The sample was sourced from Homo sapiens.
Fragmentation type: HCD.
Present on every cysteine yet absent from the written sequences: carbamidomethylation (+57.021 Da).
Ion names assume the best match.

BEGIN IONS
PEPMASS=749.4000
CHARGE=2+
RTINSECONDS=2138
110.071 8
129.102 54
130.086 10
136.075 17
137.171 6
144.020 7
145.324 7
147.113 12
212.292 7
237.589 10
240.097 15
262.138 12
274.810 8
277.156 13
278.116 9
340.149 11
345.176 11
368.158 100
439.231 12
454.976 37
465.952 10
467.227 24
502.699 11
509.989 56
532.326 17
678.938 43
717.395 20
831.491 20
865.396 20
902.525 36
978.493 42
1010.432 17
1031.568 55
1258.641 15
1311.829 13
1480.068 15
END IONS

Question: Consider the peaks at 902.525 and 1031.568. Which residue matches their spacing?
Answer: The spacing comes out at 129.043. That corresponds to glutamate (E), residue mass 129.043.

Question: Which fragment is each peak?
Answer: b3 368.16, y9 1031.57, y1-H2O 129.10, y8 902.53, b4 467.23, y7 831.49, b2 240.10, a4 439.23, y1 147.11, y1-NH3 130.09

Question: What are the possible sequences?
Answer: [Gln->pyro-Glu]-QQQVEAEVTNIKK - 0.99